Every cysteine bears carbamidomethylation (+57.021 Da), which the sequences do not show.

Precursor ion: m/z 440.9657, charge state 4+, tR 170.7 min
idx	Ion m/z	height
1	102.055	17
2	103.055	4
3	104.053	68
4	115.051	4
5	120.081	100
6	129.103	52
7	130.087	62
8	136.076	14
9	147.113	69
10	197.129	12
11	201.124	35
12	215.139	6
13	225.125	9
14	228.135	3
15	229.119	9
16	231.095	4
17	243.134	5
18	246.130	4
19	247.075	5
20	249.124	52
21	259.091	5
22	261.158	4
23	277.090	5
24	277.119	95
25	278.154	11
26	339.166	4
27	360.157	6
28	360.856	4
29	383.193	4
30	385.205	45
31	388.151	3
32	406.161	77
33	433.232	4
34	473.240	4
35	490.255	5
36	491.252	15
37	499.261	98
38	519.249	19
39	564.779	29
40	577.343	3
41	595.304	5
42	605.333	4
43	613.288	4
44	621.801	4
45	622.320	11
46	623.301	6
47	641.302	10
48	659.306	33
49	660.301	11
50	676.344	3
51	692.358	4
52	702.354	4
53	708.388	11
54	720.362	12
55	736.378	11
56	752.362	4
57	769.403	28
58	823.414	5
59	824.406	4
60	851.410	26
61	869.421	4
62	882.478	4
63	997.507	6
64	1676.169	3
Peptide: FEELNMDLFRSTMK
How sure: 0.99
Formula: C77H121N19O24S2 | Monoisotopic mass: 1759.8273 Da | Precursor mass error: +3.6 ppm | Intensity explained: 81% | Cleavages seen: 9 of 13 | Source protein: Endoplasmic reticulum chaperone BiP (HSPA5, P11021) | Protein positions: 327-340 | Protein's organism: Homo sapiens | Order taken from the database: F1-E2, F9-T12
Peaks accounted for:
147.113 → y1
278.154 → y2
769.403 → y6
385.205 → y6 2+
882.478 → y7
997.507 → y8
499.261 → y8 2+
564.779 → y9 2+
621.801 → y10 2+
277.119 → b2
406.161 → b3
519.249 → b4
129.103 → y1-H2O
130.087 → y1-NH3
433.232 → y7-NH3 2+
490.255 → y8-H2O 2+
613.288 → y10-NH3 2+
388.151 → b3-H2O
249.124 → a2
491.252 → a4
201.124 → internal DL-CO
215.139 → internal EL-CO
225.125 → internal EL-H2O
228.135 → internal LN
229.119 → internal DL
231.095 → internal EE-CO
243.134 → internal EL
247.075 → internal MD
259.091 → internal EE
261.158 → internal LF
360.157 → internal MDL
102.055 → E immonium
104.053 → M immonium
120.081 → F immonium

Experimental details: The sample under study is from Homo sapiens. The sample: material: colorectal tissue, microdissected cells (FFPE); clinical group: adenoma. Digestion enzyme: trypsin. Spectra were acquired by HCD fragmentation.